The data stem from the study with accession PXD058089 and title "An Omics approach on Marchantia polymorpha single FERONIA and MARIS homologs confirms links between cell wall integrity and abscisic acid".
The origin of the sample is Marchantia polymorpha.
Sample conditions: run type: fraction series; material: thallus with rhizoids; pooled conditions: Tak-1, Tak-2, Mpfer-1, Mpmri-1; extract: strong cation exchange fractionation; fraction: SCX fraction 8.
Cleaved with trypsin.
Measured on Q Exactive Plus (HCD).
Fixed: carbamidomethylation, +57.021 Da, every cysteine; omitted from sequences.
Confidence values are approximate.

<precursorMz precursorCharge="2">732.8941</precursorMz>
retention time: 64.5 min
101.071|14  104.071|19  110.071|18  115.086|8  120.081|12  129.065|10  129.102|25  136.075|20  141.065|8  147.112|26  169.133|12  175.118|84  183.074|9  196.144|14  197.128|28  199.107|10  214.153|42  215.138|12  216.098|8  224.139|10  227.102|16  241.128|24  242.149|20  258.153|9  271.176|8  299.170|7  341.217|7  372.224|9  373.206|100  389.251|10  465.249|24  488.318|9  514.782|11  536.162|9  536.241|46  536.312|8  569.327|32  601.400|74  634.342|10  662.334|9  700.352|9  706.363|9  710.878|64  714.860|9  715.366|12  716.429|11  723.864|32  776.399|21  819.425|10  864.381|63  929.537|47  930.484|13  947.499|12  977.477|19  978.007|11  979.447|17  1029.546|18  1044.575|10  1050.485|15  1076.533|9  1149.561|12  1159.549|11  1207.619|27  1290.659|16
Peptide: TRYDNVDLVTIR (high, 99%)
Matched intensity: 38% | Bond coverage: 8 of 11 | Protein: Isopropylmalate dehydrogenase-like domain-containing protein (AXG93_4689s1040, A0A176WKP7)
Marked peaks:
- y(1), 175.118
- y(5), 601.400
- b(7), 864.381
- y(8), 929.537
- b(4), 536.241
- y(10), 1207.619
- b(2)-NH3, 241.128
- Imm-Y, 136.075
- b(8), 977.477
- b(11), 1290.659
- y(6), 716.429
- y(3), 389.251
- y(9), 1044.575
- b(9), 1076.533
- y(3)-NH3, 372.224
- b(2), 258.153
- y(4), 488.318
- y(2)-NH3, 271.176